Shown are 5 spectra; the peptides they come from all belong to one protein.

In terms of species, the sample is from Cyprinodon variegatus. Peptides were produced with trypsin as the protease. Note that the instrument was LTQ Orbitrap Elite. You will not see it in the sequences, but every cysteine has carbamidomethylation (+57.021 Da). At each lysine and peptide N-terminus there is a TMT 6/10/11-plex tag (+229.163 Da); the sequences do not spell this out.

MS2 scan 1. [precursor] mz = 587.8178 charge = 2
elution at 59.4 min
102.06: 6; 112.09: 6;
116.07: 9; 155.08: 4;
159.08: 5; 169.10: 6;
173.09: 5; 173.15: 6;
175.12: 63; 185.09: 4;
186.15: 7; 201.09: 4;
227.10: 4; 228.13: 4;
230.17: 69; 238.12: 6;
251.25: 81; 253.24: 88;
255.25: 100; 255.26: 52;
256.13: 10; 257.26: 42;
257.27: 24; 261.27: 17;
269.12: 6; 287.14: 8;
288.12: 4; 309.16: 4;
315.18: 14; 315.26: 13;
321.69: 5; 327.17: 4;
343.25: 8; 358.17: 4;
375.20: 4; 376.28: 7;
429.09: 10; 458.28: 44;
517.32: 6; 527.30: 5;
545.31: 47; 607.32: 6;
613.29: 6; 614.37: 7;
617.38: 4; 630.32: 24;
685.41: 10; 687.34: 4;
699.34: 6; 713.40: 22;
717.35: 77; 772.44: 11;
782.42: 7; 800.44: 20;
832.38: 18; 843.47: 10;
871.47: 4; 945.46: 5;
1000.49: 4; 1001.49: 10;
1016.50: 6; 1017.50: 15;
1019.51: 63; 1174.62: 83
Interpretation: LDSPASAER - confident, 99%
Annotated peaks: {"imm(E)": 102.06, "imm(R-NH3)": 112.09, "y1": 175.12, "cleaved tag": 230.17, "int(SPA-H2O)": 238.12, "int(SPA)": 256.13, "y2-NH3": 287.14, "int(SAE)": 288.12, "a1": 315.26, "int(PASA)": 327.17, "b1": 343.25, "y3-NH3": 358.17, "y3": 375.20, "b2": 458.28, "a3": 517.32, "b3-H2O": 527.30, "b3": 545.31, "y6-NH3": 613.29, "y6": 630.32, "a5": 685.41, "y7-H2O": 699.34, "b5": 713.40, "y7": 717.35, "a6": 772.44, "b6-H2O": 782.42, "b6": 800.44, "y8": 832.38, "b7": 871.47, "precursor": 1174.62}

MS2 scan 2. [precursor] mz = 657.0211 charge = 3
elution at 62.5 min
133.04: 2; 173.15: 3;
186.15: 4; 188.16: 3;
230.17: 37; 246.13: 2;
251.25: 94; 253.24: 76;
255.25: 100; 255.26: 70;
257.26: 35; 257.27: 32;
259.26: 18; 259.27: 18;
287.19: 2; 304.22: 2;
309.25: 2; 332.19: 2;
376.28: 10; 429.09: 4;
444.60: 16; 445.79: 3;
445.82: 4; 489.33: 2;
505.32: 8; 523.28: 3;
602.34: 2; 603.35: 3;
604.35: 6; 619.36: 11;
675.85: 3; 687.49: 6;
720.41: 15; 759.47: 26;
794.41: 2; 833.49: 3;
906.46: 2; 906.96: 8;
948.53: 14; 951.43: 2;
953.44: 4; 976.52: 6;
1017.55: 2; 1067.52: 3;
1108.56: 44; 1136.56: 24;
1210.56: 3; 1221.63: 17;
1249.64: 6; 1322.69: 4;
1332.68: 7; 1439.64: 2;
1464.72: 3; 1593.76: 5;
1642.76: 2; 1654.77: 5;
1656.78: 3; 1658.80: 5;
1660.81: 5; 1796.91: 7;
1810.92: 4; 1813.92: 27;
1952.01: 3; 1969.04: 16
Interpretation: GKDGCCLTNEK - confident, 99%
Annotated peaks: {"imm(C(cam))": 133.04, "cleaved tag": 230.17, "b1": 287.19, "y1": 376.28, "y2": 505.32, "y3-NH3": 602.34, "y3": 619.36, "b8(2+)": 675.85, "y4": 720.41, "b3": 759.47, "y5": 833.49, "b5": 976.52, "a6": 1108.56, "b6": 1136.56, "y8": 1210.56, "b7": 1249.64, "b8-H2O": 1332.68, "b9": 1464.72, "b10": 1593.76, "precursor": 1969.04}

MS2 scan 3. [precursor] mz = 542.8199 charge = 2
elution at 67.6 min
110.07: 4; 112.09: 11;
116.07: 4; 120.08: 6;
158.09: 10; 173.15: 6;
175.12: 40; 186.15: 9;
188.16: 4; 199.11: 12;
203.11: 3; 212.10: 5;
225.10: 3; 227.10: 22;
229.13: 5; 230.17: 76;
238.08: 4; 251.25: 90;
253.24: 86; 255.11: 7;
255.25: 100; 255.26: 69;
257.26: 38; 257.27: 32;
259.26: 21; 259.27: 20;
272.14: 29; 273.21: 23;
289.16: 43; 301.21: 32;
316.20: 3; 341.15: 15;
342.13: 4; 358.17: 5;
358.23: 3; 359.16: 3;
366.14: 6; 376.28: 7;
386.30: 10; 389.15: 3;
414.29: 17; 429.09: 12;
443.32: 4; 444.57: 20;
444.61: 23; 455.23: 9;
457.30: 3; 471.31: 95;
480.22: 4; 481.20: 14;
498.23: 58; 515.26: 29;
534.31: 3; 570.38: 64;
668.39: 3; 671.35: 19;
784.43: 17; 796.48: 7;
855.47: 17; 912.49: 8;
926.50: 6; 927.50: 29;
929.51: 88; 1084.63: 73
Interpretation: ALGVPENR - confident, 99%
Annotated peaks: {"imm(R-NH3)": 112.09, "y1-NH3": 158.09, "y1": 175.12, "cleaved tag": 230.17, "y2-NH3": 272.14, "a1": 273.21, "y2": 289.16, "b1": 301.21, "int(PEN)": 341.15, "a2": 386.30, "b2": 414.29, "a3": 443.32, "b3": 471.31, "y4-NH3": 498.23, "y4": 515.26, "precursor-NH3(2+)": 534.31, "b4": 570.38, "y6": 671.35, "y7": 784.43, "b6": 796.48, "precursor": 1084.63}

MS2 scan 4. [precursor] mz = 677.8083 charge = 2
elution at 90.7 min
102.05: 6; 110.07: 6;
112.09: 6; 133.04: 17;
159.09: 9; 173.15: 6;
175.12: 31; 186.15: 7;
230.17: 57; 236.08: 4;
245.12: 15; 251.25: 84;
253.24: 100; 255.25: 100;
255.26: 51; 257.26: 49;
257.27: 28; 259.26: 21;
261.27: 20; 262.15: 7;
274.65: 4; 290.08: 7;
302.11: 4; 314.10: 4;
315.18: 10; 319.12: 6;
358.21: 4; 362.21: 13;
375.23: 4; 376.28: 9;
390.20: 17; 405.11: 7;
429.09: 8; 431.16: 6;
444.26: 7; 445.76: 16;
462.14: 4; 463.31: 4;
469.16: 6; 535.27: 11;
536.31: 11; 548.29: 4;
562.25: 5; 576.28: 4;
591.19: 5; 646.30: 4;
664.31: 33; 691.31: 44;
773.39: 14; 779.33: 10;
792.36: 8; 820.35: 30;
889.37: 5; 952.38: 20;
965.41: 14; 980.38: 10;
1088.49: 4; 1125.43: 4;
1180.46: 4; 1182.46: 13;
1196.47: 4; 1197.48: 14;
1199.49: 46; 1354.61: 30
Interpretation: CWDECLSR - confident, 99%
Annotated peaks: {"imm(E)": 102.05, "imm(R-NH3)": 112.09, "imm(C(cam))": 133.04, "imm(W)": 159.09, "y1": 175.12, "cleaved tag": 230.17, "y2-NH3": 245.12, "y2": 262.15, "y3-NH3": 358.21, "a1": 362.21, "y3": 375.23, "b1": 390.20, "int(DEC)": 405.11, "int(WDE)": 431.16, "y4": 535.27, "a2": 548.29, "b2": 576.28, "int(WDEC)": 591.19, "y5-H2O": 646.30, "y5": 664.31, "b3": 691.31, "y6": 779.33, "a4": 792.36, "b4": 820.35, "a5": 952.38, "y7": 965.41, "b5": 980.38, "precursor": 1354.61}

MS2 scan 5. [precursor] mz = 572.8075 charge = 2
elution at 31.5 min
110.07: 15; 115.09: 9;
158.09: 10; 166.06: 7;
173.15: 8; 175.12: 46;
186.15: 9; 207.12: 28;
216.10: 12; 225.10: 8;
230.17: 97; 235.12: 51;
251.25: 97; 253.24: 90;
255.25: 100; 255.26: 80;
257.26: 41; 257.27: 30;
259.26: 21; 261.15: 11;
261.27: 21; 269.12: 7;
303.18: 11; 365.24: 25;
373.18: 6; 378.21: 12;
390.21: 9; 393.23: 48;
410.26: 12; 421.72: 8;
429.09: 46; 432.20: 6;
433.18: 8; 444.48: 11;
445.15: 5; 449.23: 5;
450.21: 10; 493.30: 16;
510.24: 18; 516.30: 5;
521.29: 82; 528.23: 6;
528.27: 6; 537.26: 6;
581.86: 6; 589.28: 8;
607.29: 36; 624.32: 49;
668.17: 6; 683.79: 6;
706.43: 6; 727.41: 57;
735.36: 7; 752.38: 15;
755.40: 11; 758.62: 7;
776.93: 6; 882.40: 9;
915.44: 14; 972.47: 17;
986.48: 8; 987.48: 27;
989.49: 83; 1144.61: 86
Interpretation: YQPHSQR - confident, 98%
Annotated peaks: {"imm(H)": 110.07, "y1-NH3": 158.09, "y1": 175.12, "cleaved tag": 230.17, "y2": 303.18, "a1": 365.24, "y3-NH3": 373.18, "b4(2+)": 378.21, "y3": 390.21, "b1": 393.23, "b5(2+)": 421.72, "int(QPHS)": 450.21, "a2": 493.30, "y4-NH3": 510.24, "b2": 521.29, "y5-NH3": 607.29, "y5": 624.32, "a4": 727.41, "y6-NH3": 735.36, "y6": 752.38, "b4": 755.40, "precursor": 1144.61}

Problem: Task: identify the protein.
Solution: Xanthine dehydrogenase/oxidase (A0A3Q2CXN6).

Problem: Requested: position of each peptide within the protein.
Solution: YQPHSQR (69-75), GKDGCCLTNEK (185-195), ALGVPENR (796-803), CWDECLSR (984-991), LDSPASAER (1310-1318).

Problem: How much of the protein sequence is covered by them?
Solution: 43 of 1346 residues (3%).